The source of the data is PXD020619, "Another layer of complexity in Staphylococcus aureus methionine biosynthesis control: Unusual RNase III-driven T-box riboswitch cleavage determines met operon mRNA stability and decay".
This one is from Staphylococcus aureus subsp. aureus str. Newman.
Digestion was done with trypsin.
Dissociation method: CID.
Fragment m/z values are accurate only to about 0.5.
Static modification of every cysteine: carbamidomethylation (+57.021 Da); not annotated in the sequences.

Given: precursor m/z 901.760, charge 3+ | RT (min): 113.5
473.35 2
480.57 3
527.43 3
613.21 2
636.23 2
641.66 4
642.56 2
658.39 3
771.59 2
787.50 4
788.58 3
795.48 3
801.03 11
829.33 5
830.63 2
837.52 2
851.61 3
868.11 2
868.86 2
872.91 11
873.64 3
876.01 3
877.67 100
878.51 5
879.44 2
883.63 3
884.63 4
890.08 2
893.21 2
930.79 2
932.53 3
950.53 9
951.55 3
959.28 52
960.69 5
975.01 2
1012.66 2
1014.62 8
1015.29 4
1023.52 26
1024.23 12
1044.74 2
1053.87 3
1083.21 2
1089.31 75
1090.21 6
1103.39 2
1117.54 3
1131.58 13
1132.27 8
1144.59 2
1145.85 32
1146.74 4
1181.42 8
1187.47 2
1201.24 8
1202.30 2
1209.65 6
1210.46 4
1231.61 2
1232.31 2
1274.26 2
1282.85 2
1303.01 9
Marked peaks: 877.67: y14^2+, 959.28: y15^2+, 1023.52: y16^2+, 1089.31: y17^2+, 1209.65: y19^2+, 1274.26: y20^2+, 1303.01: y21^2+, 527.43: b5, 658.39: b6, 787.50: b7, 950.53: b8, 872.91: b15^2+, 801.03: y19-18^3+, 932.53: b8-18, 1145.85: y18^2+ or y9, 951.55: b8 isotope
Proposed peptide: VGEQLMEYPPYDK[Label:13C(6)15N(2)]GEPFYAYYK[Label:13C(6)15N(2)]
Assignment confidence: secure, 99%
Chemical formula: C116[13C]12H175N21[15N]4O37S | Intensity explained: 67% | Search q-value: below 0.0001 | Measured neutral mass: 2702.258 Da